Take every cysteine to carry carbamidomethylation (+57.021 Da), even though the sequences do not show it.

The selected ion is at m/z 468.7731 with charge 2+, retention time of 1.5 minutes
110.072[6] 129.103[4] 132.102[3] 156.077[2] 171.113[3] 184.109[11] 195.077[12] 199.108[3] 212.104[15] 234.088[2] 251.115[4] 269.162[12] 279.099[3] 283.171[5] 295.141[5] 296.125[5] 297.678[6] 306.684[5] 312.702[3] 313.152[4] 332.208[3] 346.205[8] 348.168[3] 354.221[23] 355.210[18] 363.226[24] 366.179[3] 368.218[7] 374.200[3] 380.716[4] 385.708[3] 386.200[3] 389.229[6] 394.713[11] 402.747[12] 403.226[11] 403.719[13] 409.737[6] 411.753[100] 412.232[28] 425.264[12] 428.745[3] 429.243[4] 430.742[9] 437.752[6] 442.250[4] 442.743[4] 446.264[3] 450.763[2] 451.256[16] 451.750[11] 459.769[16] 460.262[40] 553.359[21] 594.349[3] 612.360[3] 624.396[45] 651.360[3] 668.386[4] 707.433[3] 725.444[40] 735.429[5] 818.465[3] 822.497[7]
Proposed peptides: {"NPTAKRHL": 0.99}
Modified residues: none | Precursor mass error: +1.7 ppm | Matched intensity: 68% | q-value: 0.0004 | Observed mass: 935.532 Da | Order not shown by the fragments: none
Ion assignments: 132.102 y1; 269.162 y2; 425.264 y3; 553.359 y4; 624.396 y5; 312.702 y5^2; 725.444 y6; 363.226 y6^2; 822.497 y7; 411.753 y7^2; 212.104 b2; 313.152 b3; 668.386 b6; 403.226 b7^2; 707.433 y6-H2O; 354.221 y6-H2O^2; 402.747 y7-H2O^2; 195.077 b2-NH3; 295.141 b3-H2O; 296.125 b3-NH3; 366.179 b4-H2O; 651.360 b6-NH3; 394.713 b7-NH3^2; 184.109 a2; 459.769 precursor-H2O^2; 460.262 precursor-NH3^2; 171.113 int. PT-CO; 199.108 int. PT; 110.072 Imm-H

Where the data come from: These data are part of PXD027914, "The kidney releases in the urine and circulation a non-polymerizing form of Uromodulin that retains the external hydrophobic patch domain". The sample material stems from Homo sapiens. Conditions of this sample: method: Orbitrap Fusion Lumos, chymotrypsin digest, EThcD. The peptides come from proteins digested with chymotrypsin. Ions fragmented via HCD.